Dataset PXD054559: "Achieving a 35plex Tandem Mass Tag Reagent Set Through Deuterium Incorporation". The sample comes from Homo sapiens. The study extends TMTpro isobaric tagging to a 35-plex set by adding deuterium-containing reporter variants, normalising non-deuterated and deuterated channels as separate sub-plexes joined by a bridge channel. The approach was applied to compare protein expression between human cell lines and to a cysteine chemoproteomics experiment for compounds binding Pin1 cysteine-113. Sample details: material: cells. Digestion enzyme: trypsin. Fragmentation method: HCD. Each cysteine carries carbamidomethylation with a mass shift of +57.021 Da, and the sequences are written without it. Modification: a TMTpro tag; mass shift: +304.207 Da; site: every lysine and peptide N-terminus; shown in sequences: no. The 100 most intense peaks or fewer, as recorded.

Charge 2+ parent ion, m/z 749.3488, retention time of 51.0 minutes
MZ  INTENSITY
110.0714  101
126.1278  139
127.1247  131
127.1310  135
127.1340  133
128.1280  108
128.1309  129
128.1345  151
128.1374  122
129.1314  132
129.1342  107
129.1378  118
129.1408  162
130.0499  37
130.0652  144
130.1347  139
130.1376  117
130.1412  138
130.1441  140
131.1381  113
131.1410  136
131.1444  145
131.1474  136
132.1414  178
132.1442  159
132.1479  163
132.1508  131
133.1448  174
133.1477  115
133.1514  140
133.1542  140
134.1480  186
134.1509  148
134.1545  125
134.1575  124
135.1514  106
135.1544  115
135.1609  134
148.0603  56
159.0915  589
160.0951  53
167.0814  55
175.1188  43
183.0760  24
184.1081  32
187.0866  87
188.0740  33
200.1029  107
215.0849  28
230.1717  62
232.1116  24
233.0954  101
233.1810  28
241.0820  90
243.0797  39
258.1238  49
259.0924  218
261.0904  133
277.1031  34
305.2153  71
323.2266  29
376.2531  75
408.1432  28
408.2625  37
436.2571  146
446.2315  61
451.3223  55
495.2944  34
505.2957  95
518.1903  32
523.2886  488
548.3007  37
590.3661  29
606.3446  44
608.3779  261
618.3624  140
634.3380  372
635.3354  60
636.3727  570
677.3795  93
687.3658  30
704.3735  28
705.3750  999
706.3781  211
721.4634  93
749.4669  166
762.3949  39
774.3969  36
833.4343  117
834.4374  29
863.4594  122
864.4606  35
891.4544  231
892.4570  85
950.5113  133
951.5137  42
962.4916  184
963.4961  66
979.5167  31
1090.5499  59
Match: AEEAWAQMEE
Probability correct: 0.99
Lower-ranked matches: -
Theoretical neutral mass: 1496.6778 Da
Matched intensity: 73%
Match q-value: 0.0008
Source protein: Eukaryotic elongation factor 2 kinase (EEF2K, O00418)
Position in protein: 716-725
Protein's organism: Homo sapiens
Neutral mass: 1496.683 Da
Residues the ladder does not order: none
Assigned peaks: 148.06 is y1+ +E, 277.10 is y2+ +E, 408.14 is y3+ +M, 376.25 is b1+ +A, 505.30 is b2+ +E, 634.34 is b3+ +E, 705.38 is b4+ +A, 891.45 is b5+ +W, 962.49 is b6+ +A, 1090.55 is b7+ +Q, 130.05 is y1-H2O+, 259.09 is y2-H2O+, 518.19 is y4-H2O+, 687.37 is b4-H2O+, 606.34 is a3+, 677.38 is a4+, 863.46 is a5+, 200.10 is internal AQ, 233.10 is internal ME-CO, 243.08 is internal ME-H2O, 258.12 is internal AW, 261.09 is internal ME, 159.09 is immonium W, 305.22 is intact tag, 126.13 is tag reporter, 127.12 is tag reporter, 127.13 is tag reporter, 127.13 is tag reporter, 128.13 is tag reporter, 128.13 is tag reporter, 128.13 is tag reporter, 128.14 is tag reporter, 129.13 is tag reporter, 129.13 is tag reporter, 129.14 is tag reporter, 129.14 is tag reporter, 130.13 is tag reporter, 130.14 is tag reporter, 130.14 is tag reporter, 130.14 is tag reporter, 131.14 is tag reporter, 131.14 is tag reporter, 131.14 is tag reporter, 131.15 is tag reporter, 132.14 is tag reporter, 132.14 is tag reporter, 132.15 is tag reporter, 132.15 is tag reporter, 133.14 is tag reporter, 133.15 is tag reporter, 133.15 is tag reporter, 133.15 is tag reporter, 134.15 is tag reporter, 134.15 is tag reporter, 134.15 is tag reporter, 134.16 is tag reporter, 135.15 is tag reporter, 135.15 is tag reporter, 135.16 is tag reporter, 160.10 is immonium W 13C, 635.34 is b3+ 13C, 706.38 is b4+ 13C, 864.46 is a5+ 13C, 892.46 is b5+ 13C, 963.50 is b6+ 13C